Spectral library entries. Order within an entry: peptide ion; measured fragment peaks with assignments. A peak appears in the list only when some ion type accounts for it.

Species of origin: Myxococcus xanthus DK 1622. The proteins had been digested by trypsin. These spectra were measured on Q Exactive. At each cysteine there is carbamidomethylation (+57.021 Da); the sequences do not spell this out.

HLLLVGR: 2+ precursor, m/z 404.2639
72.082	51	V immonium
86.097	44	L/I immonium
110.072	100	H immonium
112.087	4	R-17 immonium
129.102	21	int. VG-28
157.097	5	int. VG
158.092	6	y1-17
175.119	23	y1
199.181	3	int. LL-28
215.114	5	y2-17
223.155	49	a2
227.175	7	int. LL
232.140	3	y2
251.150	38	b2
314.181	5	y3-17
331.207	4	y3
346.224	8	b3-18
364.234	2	b3
395.258	2	prec-18^2+
444.294	12	y4
557.377	51	y5
670.461	29	y6
Certainty: 0.99

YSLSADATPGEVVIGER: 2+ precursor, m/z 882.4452
136.076	15	Y immonium
159.076	4	int. SA
173.128	4	int. SL-28
175.119	9	y1
201.123	9	int. SL
223.108	7	a2
233.092	8	b2-18
251.103	13	b2
270.145	3	int. ATP
274.103	6	int. SAD
288.119	2	int. DAT
288.155	3	int. SLS
345.141	4	int. SADA
346.177	10	b3-18
361.183	11	y3
364.186	2	b3
383.195	2	int. PGEV
387.189	4	int. LSAD
433.211	5	b4-18
451.220	3	b4
478.263	2	y9^2+
482.263	3	int. PGEVV
504.246	2	b5-18
573.337	6	y5
619.272	2	b6-18
637.281	3	b6
672.401	7	y6
791.359	2	b8-18
858.467	5	y8
938.492	2	y9-17
955.520	100	y9
1056.565	30	y10
1109.591	2	y11-18
1127.603	23	y11
1224.623	2	y12-18
1225.624	2	y12-18 M+1
1242.633	25	y12
1313.669	14	y13
1400.702	15	y14
Certainty: 0.99

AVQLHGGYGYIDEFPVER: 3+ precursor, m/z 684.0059
143.118	14	a2
169.134	6	int. PV-28
171.113	7	b2
175.119	24	y1
197.129	5	int. PV
201.123	5	int. ID-28
217.082	6	int. DE-28
229.118	13	int. ID
245.077	17	int. DE
250.645	21	y4^2+
287.134	3	y2-17
299.172	9	b3
304.162	7	y2
324.180	4	y5^2+
326.171	3	int. PVE
358.160	6	int. IDE
403.231	9	y3
412.255	3	b4
483.257	11	y4-17
500.283	100	y4
521.320	6	a5
523.756	3	b10^2+
549.315	10	b5
606.337	7	b6
630.326	3	y5-17
647.352	53	y5
663.357	6	b7
758.384	7	y6-18
776.393	36	y6
798.426	5	a8
826.421	12	b8
855.450	2	a9
873.410	5	y7-18
883.442	41	b9
891.421	92	y7
1004.505	17	y8
1018.510	19	a10
1046.506	53	b10
1159.591	7	b11
1274.615	8	b12
1403.655	7	b13
Certainty: 0.99

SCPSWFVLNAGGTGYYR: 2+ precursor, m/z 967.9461
136.076	8	Y immonium
157.097	5	int. PS-28
159.092	30	W immonium
175.119	26	y1
185.092	15	int. PS
220.075	12	a2
248.070	57	b2
274.121	4	int. SW
334.154	9	int. WF
338.183	8	y2
345.125	4	b3
353.161	31	int. PSW-18
371.172	28	int. PSW
414.146	11	b4-18
432.155	8	b4
518.242	30	int. PSWF
558.267	13	y4
600.225	11	b5-18
617.308	19	int. PSWFV
716.335	17	y6
730.398	4	int. PSWFVL
747.294	11	b6-18
773.358	46	y7
844.395	43	y8
846.367	4	b7-18
941.414	4	y9-17
958.438	90	y9
1071.521	100	y10
1170.592	85	y11
1317.659	95	y12
1503.740	26	y13
1590.758	15	y14
1687.833	45	y15
Certainty: 0.99

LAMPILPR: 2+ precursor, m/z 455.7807
70.066	32	P immonium
86.097	100	L/I immonium
104.053	51	M immonium
112.087	3	R-17 immonium
157.134	14	a2
175.119	12	y1
183.149	9	int. PI-28
185.128	31	b2
199.180	12	int. IL-28
211.144	5	int. PI
227.175	6	int. IL
255.145	6	y2-17
272.172	6	y2
298.200	28	y5^2+
368.229	2	y3-17
385.256	9	y3
498.340	8	y4
595.393	48	y5
726.437	7	y6
Certainty: 0.99

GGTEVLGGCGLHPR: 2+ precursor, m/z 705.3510
102.056	7	E immonium
110.072	7	H immonium
175.119	17	y1
185.164	17	int. VL-28
198.088	17	b3-18
201.124	7	int. EV-28
213.087	3	int. TE-18
213.160	11	int. VL
216.097	13	b3
229.119	3	int. EV
231.098	7	int. TE
272.172	43	y2
327.130	35	b4-18
345.140	29	b4
409.232	14	y3
416.216	11	a5
426.199	18	b5-18
427.211	7	y8^2+
444.209	14	b5
483.752	11	y9^2+
539.286	4	b6-18
579.340	7	y5
696.353	4	prec-18^2+
739.364	3	y6
796.386	17	y7
853.409	100	y8
966.493	66	y9
1065.564	15	y10
1138.543	7	b12
Certainty: 0.99